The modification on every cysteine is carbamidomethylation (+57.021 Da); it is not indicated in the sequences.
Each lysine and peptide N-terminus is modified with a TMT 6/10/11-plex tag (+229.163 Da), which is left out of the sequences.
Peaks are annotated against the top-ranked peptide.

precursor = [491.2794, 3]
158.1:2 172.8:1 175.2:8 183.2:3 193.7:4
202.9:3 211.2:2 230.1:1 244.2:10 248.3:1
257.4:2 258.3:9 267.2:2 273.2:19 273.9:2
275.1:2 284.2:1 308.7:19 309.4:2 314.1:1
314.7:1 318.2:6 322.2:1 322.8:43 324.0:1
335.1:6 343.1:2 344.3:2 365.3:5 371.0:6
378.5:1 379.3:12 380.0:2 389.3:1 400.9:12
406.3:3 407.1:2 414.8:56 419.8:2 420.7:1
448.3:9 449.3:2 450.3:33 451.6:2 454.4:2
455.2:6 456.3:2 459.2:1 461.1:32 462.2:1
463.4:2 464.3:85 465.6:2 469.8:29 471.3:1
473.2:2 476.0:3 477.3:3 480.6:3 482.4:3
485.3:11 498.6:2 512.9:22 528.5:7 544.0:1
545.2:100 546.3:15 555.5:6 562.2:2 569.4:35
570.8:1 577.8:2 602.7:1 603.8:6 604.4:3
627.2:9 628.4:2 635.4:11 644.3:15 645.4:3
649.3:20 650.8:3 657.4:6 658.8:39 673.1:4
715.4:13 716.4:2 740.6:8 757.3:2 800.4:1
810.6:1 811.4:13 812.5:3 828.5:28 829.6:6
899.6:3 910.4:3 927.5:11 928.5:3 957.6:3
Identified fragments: y1 +R (175.2); y2 +C (335.1); y3 +L (448.3); y4 +P (545.2); y4(2+) (273.2); y6 +AV (715.4); y8 +EL (957.6); b1(2+) +R (193.7); b2(2+) +E (258.3); b4(2+) +EL (379.3); b6 +AV (927.5); b6(2+) (464.3); b7(2+) +P (512.9); b8(2+) +L (569.4); b9(2+) +C (649.3); y5(2+) or b3(2+) (322.8); y7(2+) or b5(2+) (414.8); b3-17 or y5-17 (627.2); y5 or b3 (644.3); y7-17 or b5-17 (811.4); y7 or b5 (828.5); precursor-18(3+) (485.3); y3 M+1 (449.3); y4 M+1 (546.3); y6 M+1 (716.4); b6 M+1 (928.5)
Best match: REELAVPLCR
Match confidence: very strong
Modifications: only the fixed ones; Molecular formula: C60[13C]4H111N18[15N]O18S; Monoisotopic mass: 1470.8180 Da; Error: -1.1 ppm; Backbone bonds with an ion: 7 of 9; Protein match: Uncharacterized protein (PAPYR_7483, A0ABQ8UD57); Position in protein: 1364-1373; Protein's organism: Paratrimastix pyriformis; Observed mass: 1470.816 Da; Order taken from the database: E3-L4, A5-V6

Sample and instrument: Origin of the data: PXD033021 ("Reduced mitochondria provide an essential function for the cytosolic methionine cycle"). The sample material stems from Paratrimastix pyriformis. Sample details: material: cells; tmt channels: differential centrifugation subcellular fractions (LOPIT). The peptides come from proteins digested with trypsin. Acquisition details: instrument Orbitrap Fusion, fragmentation CID. Fragment tolerance: 0.5 m/z.